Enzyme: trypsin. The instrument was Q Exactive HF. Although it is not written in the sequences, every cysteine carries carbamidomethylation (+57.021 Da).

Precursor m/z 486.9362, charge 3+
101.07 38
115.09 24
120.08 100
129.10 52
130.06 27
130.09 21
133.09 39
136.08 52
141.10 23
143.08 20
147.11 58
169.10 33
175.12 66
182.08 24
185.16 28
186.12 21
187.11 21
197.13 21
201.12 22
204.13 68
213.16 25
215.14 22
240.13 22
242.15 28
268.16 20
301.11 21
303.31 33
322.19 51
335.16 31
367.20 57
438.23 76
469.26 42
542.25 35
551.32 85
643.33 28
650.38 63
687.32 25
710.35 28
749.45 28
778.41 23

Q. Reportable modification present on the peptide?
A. No reportable modification.

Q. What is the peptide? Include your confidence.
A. AAQGDVPAVVLAYGK
ID confidence: very high
Other contenders: none found

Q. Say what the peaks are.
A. immonium Q = 101.07, a2 = 115.09, y1-H2O = 129.10, y1-NH3 = 130.09, immonium Y = 136.08, int PA-CO = 141.10, b2 = 143.08, y1 = 147.11, int PA = 169.10, int VL-CO = 185.16, y2-H2O = 186.12, y2-NH3 = 187.11, int VP = 197.13, y2 = 204.13, int VL = 213.16, int VPA = 268.16, int QGD = 301.11, y3 = 367.20, y4 = 438.23, b6 = 542.25, y5 = 551.32, y6 = 650.38, b8 = 710.35, y7 = 749.45